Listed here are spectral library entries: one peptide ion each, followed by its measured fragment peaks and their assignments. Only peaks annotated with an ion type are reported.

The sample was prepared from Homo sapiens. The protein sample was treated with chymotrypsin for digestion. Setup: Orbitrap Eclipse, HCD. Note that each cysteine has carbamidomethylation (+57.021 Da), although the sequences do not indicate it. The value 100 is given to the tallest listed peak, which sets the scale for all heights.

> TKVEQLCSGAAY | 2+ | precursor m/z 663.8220
(133.043,11) <Imm-C(cam)>
(136.076,40) <Imm-Y>
(145.060,6) <internal SG>
(182.081,100) <y1>
(212.140,4) <b2-H2O>
(216.098,10) <internal SGA>
(229.119,5) <internal VE>
(230.150,14) <b2>
(253.119,50) <y2>
(274.121,5) <internal LC>
(287.083,4) <internal CSG-H2O>
(287.136,11) <internal SGAA>
(305.093,8) <internal CSG>
(329.220,8) <b3>
(357.178,11) <internal VEQ>
(376.130,12) <internal CSGA>
(458.265,7) <b4>
(470.265,4) <internal VEQL>
(493.247,5) <b9-H2O^2>
(586.323,9) <b5>
(671.416,5) <a6>
(681.393,5) <b6-H2O>
(699.407,18) <b6>
(841.423,4) <b7-H2O>
(859.442,7) <b7>
(946.470,5) <b8>
(985.486,7) <b9-H2O>
(1003.497,26) <b9>
(1046.536,11) <a10>
(1056.523,8) <b10-H2O>
(1074.533,35) <b10>
(1117.579,5) <a11>
(1127.565,4) <b11-H2O>
(1145.571,13) <b11>
Assignment confidence: 0.99

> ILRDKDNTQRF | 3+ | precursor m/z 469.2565
(120.080,11) <Imm-F>
(199.180,20) <a2>
(305.161,6) <y2-NH3>
(322.187,14) <y2>
(362.211,26) <b6-H2O^2>
(371.217,22) <b6^2>
(385.218,5) <internal LRD>
(400.230,7) <internal RDK>
(428.238,6) <b7^2>
(433.219,11) <y3-NH3>
(450.246,52) <y3>
(463.254,17) <p-H2O^3>
(463.584,28) <p-NH3^3>
(498.304,12) <b4>
(513.314,23) <internal LRDK>
(515.254,7) <internal RDKD>
(533.283,7) <y4-H2O>
(551.293,58) <y4>
(581.785,22) <y9-NH3^2>
(590.297,29) <y9^2>
(626.398,18) <b5>
(637.833,12) <y10-H2O^2>
(638.326,58) <y10-NH3^2>
(646.839,100) <y10^2>
(648.311,11) <y5-NH3>
(665.335,50) <y5>
(741.425,31) <b6>
(780.363,18) <y6>
(838.439,6) <b7-NH3>
Assignment confidence: 0.99

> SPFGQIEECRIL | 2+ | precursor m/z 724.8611
(120.080,49) <Imm-F>
(157.097,48) <a2>
(185.092,51) <b2>
(302.152,14) <internal PFG>
(314.150,19) <b3-H2O>
(332.161,15) <b3>
(333.157,19) <internal FGQ>
(389.181,9) <b4>
(517.244,22) <b5>
(561.318,22) <y4>
(681.348,12) <y11^2>
(681.850,16) <y11^2 isotope>
(690.360,27) <y5>
(801.392,9) <y6-H2O>
(819.405,59) <y6>
(932.488,62) <y7>
(1060.542,17) <y8>
(1061.543,17) <y8 isotope>
(1100.539,10) <y9-NH3>
(1117.568,100) <y9>
(1264.634,53) <y10>
(1265.636,59) <y10 isotope>
Assignment confidence: 0.99

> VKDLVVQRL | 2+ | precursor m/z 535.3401
(129.113,2) <Imm-R>
(201.123,3) <internal DL-CO>
(211.144,2) <b2-NH3>
(228.134,2) <internal VQ>
(228.170,9) <b2>
(229.118,3) <internal DL>
(244.128,3) <internal KD>
(288.203,2) <y2>
(325.187,2) <b3-H2O>
(328.186,3) <internal DLV>
(343.197,10) <b3>
(357.212,2) <internal KDL>
(399.237,2) <y3-NH3>
(416.262,7) <y3>
(428.286,2) <a4>
(456.282,5) <b4>
(477.294,3) <y8-NH3^2>
(485.806,20) <y8^2>
(515.330,23) <y4>
(555.350,2) <b5>
(614.398,26) <y5>
(727.482,31) <y6>
(825.490,2) <y7-NH3>
(842.509,100) <y7>
(970.602,3) <y8>
Assignment confidence: 0.99